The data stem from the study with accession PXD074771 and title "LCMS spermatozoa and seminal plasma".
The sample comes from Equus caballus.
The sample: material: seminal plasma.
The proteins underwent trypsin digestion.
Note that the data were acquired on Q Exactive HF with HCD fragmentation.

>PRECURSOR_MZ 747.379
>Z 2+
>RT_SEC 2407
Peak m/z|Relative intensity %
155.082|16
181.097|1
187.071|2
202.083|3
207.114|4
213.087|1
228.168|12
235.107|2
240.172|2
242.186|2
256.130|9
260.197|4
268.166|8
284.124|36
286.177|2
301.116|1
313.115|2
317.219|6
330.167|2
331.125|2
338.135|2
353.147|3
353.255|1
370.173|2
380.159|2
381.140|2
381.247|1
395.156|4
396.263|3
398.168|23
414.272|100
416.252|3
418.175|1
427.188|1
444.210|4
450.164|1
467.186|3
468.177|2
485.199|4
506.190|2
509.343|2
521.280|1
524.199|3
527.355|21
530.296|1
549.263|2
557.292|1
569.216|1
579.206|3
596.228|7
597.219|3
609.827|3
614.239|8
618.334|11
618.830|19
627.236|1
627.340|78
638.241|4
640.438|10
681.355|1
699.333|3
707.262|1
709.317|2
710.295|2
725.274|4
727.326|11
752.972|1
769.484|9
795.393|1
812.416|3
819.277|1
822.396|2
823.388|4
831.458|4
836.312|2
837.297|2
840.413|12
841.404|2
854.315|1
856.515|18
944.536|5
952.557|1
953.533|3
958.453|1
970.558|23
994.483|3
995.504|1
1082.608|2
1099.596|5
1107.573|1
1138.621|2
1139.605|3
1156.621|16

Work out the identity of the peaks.
y(2) +LK 260.20
y(3) +G 317.22
y(4) +P 414.27
y(5) +L 527.36
y(6) +I 640.44
y(7) +E 769.48
y(8) +S 856.52
y(9) +N 970.56
y(10) +E 1099.60
y(11) +G 1156.62
y(12)²⁺ +P 627.34
b(3) +[Gln->pyro-Glu]-QEP 338.14
b(4) +G 395.16
b(5) +E 524.20
b(6) +N 638.24
b(7) +S 725.27
b(8) +E 854.32
y(2)-H2O 242.19
y(4)-H2O 396.26
y(9)-NH3 953.53
y(11)-H2O 1138.62
y(11)-NH3 1139.61
y(12)-H2O²⁺ 618.33
y(12)-NH3²⁺ 618.83
b(5)-H2O 506.19
b(7)-H2O 707.26
b(8)-H2O 836.31
b(8)-NH3 837.30
a(2) 213.09
internal PG 155.08
internal GE 187.07
internal NS 202.08
internal LPG 268.17
internal EPG 284.12
internal GEN 301.12
internal ENS-H2O 313.12
internal SEI 330.17
internal ENS 331.13
internal ILPG 381.25
internal PGEN 398.17
internal NSEI 444.21
internal PGENS 485.20
internal PGENSE 614.24

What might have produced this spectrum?
#1 [Gln->pyro-Glu]-QEPGENSEILPGLK (confident, 99%)
Looks chimeric with: SFSNIISTLNPTAK (2+), giving b(2) 235.11, y(4) 416.25, y(5) 530.30, b(5) 549.26, y(8) 831.46, y(9) 944.54